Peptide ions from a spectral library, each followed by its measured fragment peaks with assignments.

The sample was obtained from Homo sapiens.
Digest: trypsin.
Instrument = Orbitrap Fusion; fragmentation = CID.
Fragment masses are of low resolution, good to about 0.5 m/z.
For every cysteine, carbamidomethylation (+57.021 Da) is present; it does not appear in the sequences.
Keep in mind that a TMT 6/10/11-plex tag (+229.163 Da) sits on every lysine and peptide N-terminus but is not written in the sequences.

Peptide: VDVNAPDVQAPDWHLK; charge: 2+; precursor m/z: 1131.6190
#1 376.30 (Intensität 9) = y1
#2 444.29 (Intensität 33) = b2
#3 489.40 (Intensität 15) = y2
#4 515.49 (Intensität 4) = a3
#5 543.41 (Intensität 10) = b3
#6 626.52 (Intensität 12) = y3
#7 657.40 (Intensität 39) = b4
#8 658.36 (Intensität 8) = b4 iso1
#9 700.43 (Intensität 8) = a5
#10 728.49 (Intensität 53) = b5
#11 729.49 (Intensität 9) = b5 iso1
#12 768.06 (Intensität 5) = y11^2+
#13 794.53 (Intensität 4)
#14 811.57 (Intensität 5)
#15 812.57 (Intensität 100) = y4
#16 813.54 (Intensität 16) = y4 iso1
#17 887.64 (Intensität 9) = b14^2+
#18 909.82 (Intensität 4)
#19 927.54 (Intensität 5) = y5
#20 940.53 (Intensität 68) = b7
#21 941.52 (Intensität 14) = b7 iso1
#22 944.17 (Intensität 6) = b15^2+
#23 967.69 (Intensität 4) = y15^2+
#24 1024.63 (Intensität 56) = y6
#25 1025.66 (Intensität 11) = y6 iso1
#26 1039.63 (Intensität 23) = b8
#27 1040.61 (Intensität 8) = b8 iso1
#28 1052.94 (Intensität 10)
#29 1053.75 (Intensität 8)
#30 1054.56 (Intensität 5)
#31 1095.64 (Intensität 26) = y7
#32 1096.66 (Intensität 7) = y7 iso1
#33 1114.49 (Intensität 4)
#34 1122.87 (Intensität 9) = prec-H2O^2+
#35 1149.79 (Intensität 6) = b9-H2O
#36 1167.67 (Intensität 29) = b9
#37 1168.64 (Intensität 6) = b9 iso1
#38 1206.67 (Intensität 12) = y8-NH3
#39 1207.71 (Intensität 6) = y8-NH3 iso1
#40 1221.76 (Intensität 3) = b10-NH3
#41 1223.82 (Intensität 11) = y8
#42 1238.72 (Intensität 44) = b10
#43 1239.74 (Intensität 14) = b10 iso1
#44 1287.49 (Intensität 3)
#45 1322.77 (Intensität 69) = y9
#46 1323.79 (Intensität 19) = y9 iso1
#47 1433.78 (Intensität 4) = b12-NH3
#48 1437.77 (Intensität 4) = y10
#49 1450.82 (Intensität 67) = b12
#50 1451.79 (Intensität 21) = b12 iso1
#51 1534.88 (Intensität 71) = y11
#52 1535.88 (Intensität 24) = y11 iso1
#53 1605.88 (Intensität 15) = y12
#54 1606.90 (Intensität 5) = y12 iso1
#55 1636.86 (Intensität 9) = b13
#56 1637.90 (Intensität 4) = b13 iso1
#57 1719.87 (Intensität 12) = y13
#58 1720.92 (Intensität 7) = y13 iso1
#59 1773.89 (Intensität 8) = b14
#60 1774.87 (Intensität 4) = b14 iso1
#61 1819.05 (Intensität 15) = y14
#62 1820.01 (Intensität 5) = y14 iso1
#63 1886.99 (Intensität 9) = b15
#64 1934.04 (Intensität 5) = y15
Confidence in the match: confident

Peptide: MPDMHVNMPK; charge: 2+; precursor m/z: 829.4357
#1 333.30 (Intensität 14) = a1
#2 361.29 (Intensität 40) = b1
#3 376.36 (Intensität 12) = y1
#4 472.54 (Intensität 5)
#5 473.39 (Intensität 100) = y2
#6 474.38 (Intensität 17) = y2 iso1
#7 515.36 (Intensität 14)
#8 527.85 (Intensität 5) = b7^2+
#9 543.23 (Intensität 6) = y7^2+
#10 573.36 (Intensität 98) = b3
#11 574.32 (Intensität 13) = b3 iso1
#12 580.26 (Intensität 8)
#13 602.82 (Intensität 6)
#14 604.38 (Intensität 20) = y3
#15 605.32 (Intensität 5) = y3 iso1
#16 640.61 (Intensität 5)
#17 649.52 (Intensität 54) = y9^2+
#18 701.47 (Intensität 6) = y4-NH3
#19 704.40 (Intensität 23) = b4
#20 705.44 (Intensität 5) = b4 iso1
#21 718.46 (Intensität 59) = y4
#22 719.48 (Intensität 14) = y4 iso1
#23 750.67 (Intensität 14)
#24 751.54 (Intensität 10)
#25 752.53 (Intensität 10)
#26 789.98 (Intensität 5)
#27 797.49 (Intensität 15)
#28 801.49 (Intensität 7)
#29 806.97 (Intensität 6)
#30 808.13 (Intensität 11)
#31 809.05 (Intensität 6)
#32 811.61 (Intensität 14)
#33 812.50 (Intensität 5)
#34 813.43 (Intensität 11) = a5
#35 814.58 (Intensität 8)
#36 817.52 (Intensität 29) = y5
#37 818.48 (Intensität 8) = y5 iso1
#38 820.77 (Intensität 18) = prec-H2O^2+
#39 841.46 (Intensität 26) = b5
#40 842.49 (Intensität 6) = b5 iso1
#41 912.48 (Intensität 6) = a6
#42 940.53 (Intensität 34) = b6
#43 941.49 (Intensität 12) = b6 iso1
#44 954.64 (Intensität 23) = y6
#45 955.58 (Intensität 9) = y6 iso1
#46 1054.53 (Intensität 31) = b7
#47 1055.55 (Intensität 12) = b7 iso1
#48 1085.64 (Intensität 95) = y7
#49 1086.60 (Intensität 31) = y7 iso1
#50 1096.87 (Intensität 5)
#51 1157.59 (Intensität 11) = a8
#52 1158.62 (Intensität 6)
#53 1185.57 (Intensität 58) = b8
#54 1186.59 (Intensität 24) = b8 iso1
#55 1280.70 (Intensität 5) = y9-NH3
#56 1297.73 (Intensität 80) = y9
#57 1298.75 (Intensität 38) = y9 iso1
#58 1428.75 (Intensität 11)
#59 1499.78 (Intensität 10)
#60 1500.81 (Intensität 17)
#61 1501.79 (Intensität 14)
#62 1502.75 (Intensität 7)
#63 1503.80 (Intensität 12)
#64 1504.72 (Intensität 5)
Confidence in the match: confident

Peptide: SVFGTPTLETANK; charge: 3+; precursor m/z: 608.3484
#1 313.23 (Intensität 2)
#2 331.78 (Intensität 5) = y4^2+
#3 376.27 (Intensität 12) = y1
#4 377.10 (Intensität 2) = y1 iso1
#5 387.35 (Intensität 2)
#6 441.26 (Intensität 4)
#7 442.42 (Intensität 2)
#8 444.22 (Intensität 3)
#9 451.40 (Intensität 3)
#10 460.21 (Intensität 2)
#11 472.39 (Intensität 2)
#12 473.40 (Intensität 6)
#13 489.35 (Intensität 3)
#14 490.32 (Intensität 51) = y2
#15 491.33 (Intensität 10) = y2 iso1
#16 492.30 (Intensität 2)
#17 508.00 (Intensität 17) = b8-H2O^2+
#18 508.84 (Intensität 4)
#19 516.76 (Intensität 7) = b8^2+
#20 542.21 (Intensität 2)
#21 543.29 (Intensität 9)
#22 544.29 (Intensität 4)
#23 552.09 (Intensität 5)
#24 561.38 (Intensität 14) = y3
#25 562.42 (Intensität 4) = y3 iso1
#26 563.39 (Intensität 3)
#27 572.43 (Intensität 10) = b9-H2O^2+
#28 581.40 (Intensität 16) = b9^2+
#29 582.20 (Intensität 3)
#30 586.72 (Intensität 4)
#31 587.81 (Intensität 2)
#32 590.67 (Intensität 2)
#33 596.78 (Intensität 50)
#34 597.70 (Intensität 2)
#35 598.96 (Intensität 2)
#36 600.32 (Intensität 6)
#37 602.54 (Intensität 25)
#38 613.74 (Intensität 2)
#39 623.01 (Intensität 20) = b10-H2O^2+
#40 623.92 (Intensität 4)
#41 632.05 (Intensität 29) = b10^2+
#42 633.00 (Intensität 3)
#43 645.45 (Intensität 6)
#44 649.41 (Intensität 3)
#45 658.53 (Intensität 100) = b11-H2O^2+
#46 659.36 (Intensität 30)
#47 662.40 (Intensität 9) = y4
#48 663.35 (Intensität 5) = y4 iso1
#49 667.42 (Intensität 12) = b11^2+
#50 715.64 (Intensität 3)
#51 721.43 (Intensität 16) = b5
#52 722.38 (Intensität 7) = b5 iso1
#53 723.46 (Intensität 3)
#54 724.51 (Intensität 4) = b12^2+
#55 773.44 (Intensität 3) = y5-H2O
#56 774.53 (Intensität 3)
#57 791.44 (Intensität 6) = y5
#58 792.44 (Intensität 4) = y5 iso1
#59 902.53 (Intensität 2)
#60 919.60 (Intensität 3) = b7
#61 1032.61 (Intensität 5) = b8
#62 1033.62 (Intensität 3) = b8 iso1
#63 1161.64 (Intensität 4) = b9
#64 1162.63 (Intensität 2) = b9 iso1
Confidence in the match: confident

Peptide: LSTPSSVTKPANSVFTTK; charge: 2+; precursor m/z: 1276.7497
#1 477.26 (Intensität 10) = y2
#2 531.33 (Intensität 12) = b3
#3 578.38 (Intensität 20) = y3
#4 725.47 (Intensität 8) = y4
#5 826.38 (Intensität 9) = y11^2+
#6 873.59 (Intensität 12) = a7
#7 876.35 (Intensität 5)
#8 883.45 (Intensität 6) = b7-H2O
#9 893.54 (Intensität 7) = y6-H2O
#10 901.54 (Intensität 6) = b7
#11 911.61 (Intensität 8) = y6
#12 989.66 (Intensität 6)
#13 1002.66 (Intensität 16) = b8
#14 1011.85 (Intensität 58) = y15^2+
#15 1016.73 (Intensität 5)
#16 1020.61 (Intensität 5)
#17 1024.56 (Intensität 6)
#18 1025.65 (Intensität 8) = y7
#19 1030.22 (Intensität 6)
#20 1080.66 (Intensität 5)
#21 1085.15 (Intensität 10)
#22 1090.62 (Intensität 7)
#23 1097.05 (Intensität 5)
#24 1105.71 (Intensität 13) = y17^2+
#25 1134.49 (Intensität 5)
#26 1136.69 (Intensität 5)
#27 1157.76 (Intensität 6)
#28 1162.60 (Intensität 5)
#29 1177.67 (Intensität 5)
#30 1181.72 (Intensität 6)
#31 1185.42 (Intensität 6)
#32 1193.75 (Intensität 100) = y9
#33 1194.76 (Intensität 20) = y9 iso1
#34 1198.03 (Intensität 15)
#35 1198.72 (Intensität 33)
#36 1228.12 (Intensität 6)
#37 1235.96 (Intensität 10)
#38 1241.61 (Intensität 5)
#39 1245.92 (Intensität 10)
#40 1252.80 (Intensität 6)
#41 1253.81 (Intensität 5)
#42 1254.99 (Intensität 39)
#43 1258.55 (Intensität 23)
#44 1261.71 (Intensität 5)
#45 1315.85 (Intensität 5)
#46 1331.94 (Intensität 12) = a9
#47 1332.79 (Intensität 5)
#48 1341.86 (Intensität 6) = b9-H2O
#49 1359.90 (Intensität 63) = b9
#50 1360.90 (Intensität 15) = b9 iso1
#51 1431.47 (Intensität 8)
#52 1452.37 (Intensität 5)
#53 1528.97 (Intensität 6)
#54 1550.97 (Intensität 7) = y10
#55 1554.09 (Intensität 7)
#56 1565.92 (Intensität 5)
#57 1641.89 (Intensität 7) = b12
#58 1643.01 (Intensität 6) = b12 iso1
#59 1652.13 (Intensität 9) = y11
#60 1682.83 (Intensität 6)
#61 1828.55 (Intensität 8)
#62 1850.05 (Intensität 5)
#63 1975.05 (Intensität 12) = b15
#64 1976.05 (Intensität 5) = b15 iso1
Confidence in the match: confident